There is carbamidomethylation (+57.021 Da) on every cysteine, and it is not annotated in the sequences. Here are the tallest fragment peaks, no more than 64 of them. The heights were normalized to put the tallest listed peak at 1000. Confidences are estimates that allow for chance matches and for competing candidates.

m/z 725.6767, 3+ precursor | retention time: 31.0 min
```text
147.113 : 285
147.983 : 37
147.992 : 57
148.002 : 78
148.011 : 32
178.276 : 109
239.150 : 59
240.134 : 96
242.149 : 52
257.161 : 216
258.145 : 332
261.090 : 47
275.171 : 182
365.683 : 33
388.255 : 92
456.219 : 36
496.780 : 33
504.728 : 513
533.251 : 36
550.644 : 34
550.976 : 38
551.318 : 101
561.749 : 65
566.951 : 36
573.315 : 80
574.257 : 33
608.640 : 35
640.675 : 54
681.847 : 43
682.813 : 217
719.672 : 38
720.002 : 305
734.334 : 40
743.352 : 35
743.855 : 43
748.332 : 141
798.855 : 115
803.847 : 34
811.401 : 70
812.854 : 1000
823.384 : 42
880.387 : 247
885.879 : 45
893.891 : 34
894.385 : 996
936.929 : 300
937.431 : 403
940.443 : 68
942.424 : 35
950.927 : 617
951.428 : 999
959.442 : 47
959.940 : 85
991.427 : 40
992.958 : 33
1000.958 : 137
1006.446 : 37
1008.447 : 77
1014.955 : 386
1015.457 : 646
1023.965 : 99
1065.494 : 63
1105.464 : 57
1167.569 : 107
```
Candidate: SSNRERYDNLEMEYLQK (99%)
Modified residues: none | Molecular formula: C91H143N27O33S | Error: +0.9 ppm | Matched intensity: 75% | Species: Homo sapiens | Neutral mass: 2174.008 Da | Residues whose order the peaks leave open: S1-E5, Y7-D8
Peak identities:
```text
147.113 : 285 <y1>
147.983 : 37 <none>
147.992 : 57 <none>
148.002 : 78 <none>
148.011 : 32 <none>
178.276 : 109 <none>
239.150 : 59 <none>
240.134 : 96 <none>
242.149 : 52 <int. LQ>
257.161 : 216 <y2-H2O>
258.145 : 332 <y2-NH3>
261.090 : 47 <int. EM>
275.171 : 182 <y2>
365.683 : 33 <b6^2>
388.255 : 92 <y3>
456.219 : 36 <none>
496.780 : 33 <none>
504.728 : 513 <b8^2>
533.251 : 36 <none>
550.644 : 34 <none>
550.976 : 38 <none>
551.318 : 101 <y4>
561.749 : 65 <b9^2>
566.951 : 36 <none>
573.315 : 80 <none>
574.257 : 33 <b5>
608.640 : 35 <none>
640.675 : 54 <none>
681.847 : 43 <none>
682.813 : 217 <b11^2>
719.672 : 38 <p-H2O^3>
720.002 : 305 <p-NH3^3>
734.334 : 40 <none>
743.352 : 35 <none>
743.855 : 43 <none>
748.332 : 141 <b12^2>
798.855 : 115 <none>
803.847 : 34 <b13-H2O^2>
811.401 : 70 <y6>
812.854 : 1000 <b13^2>
823.384 : 42 <none>
880.387 : 247 <none>
885.879 : 45 <b14-NH3^2>
893.891 : 34 <none>
894.385 : 996 <b14^2>
936.929 : 300 <none>
937.431 : 403 <none>
940.443 : 68 <y7>
942.424 : 35 <none>
950.927 : 617 <b15^2>
951.428 : 999 <b15^2 13C>
959.442 : 47 <none>
959.940 : 85 <none>
991.427 : 40 <b8-NH3>
992.958 : 33 <none>
1000.958 : 137 <none>
1006.446 : 37 <b16-NH3^2>
1008.447 : 77 <b8>
1014.955 : 386 <b16^2>
1015.457 : 646 <b16^2 13C>
1023.965 : 99 <none>
1065.494 : 63 <none>
1105.464 : 57 <b9-NH3>
1167.569 : 107 <y9>
```

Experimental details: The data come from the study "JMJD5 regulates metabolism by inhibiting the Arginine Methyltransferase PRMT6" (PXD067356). The study's record names Homo sapiens and Mus musculus. PAC digest on HILIC beads (KingFisher) with trypsin; nanoLC on 25 cm Aurora C18 column, 70 min gradient; Orbitrap Fusion Lumos, DIA mode (45 windows). Experimental condition: genotype: JMJD5 catalytically dead mutant. Proteins were proteolysed with trypsin. MS instrument: Orbitrap Fusion Lumos | fragmentation: HCD.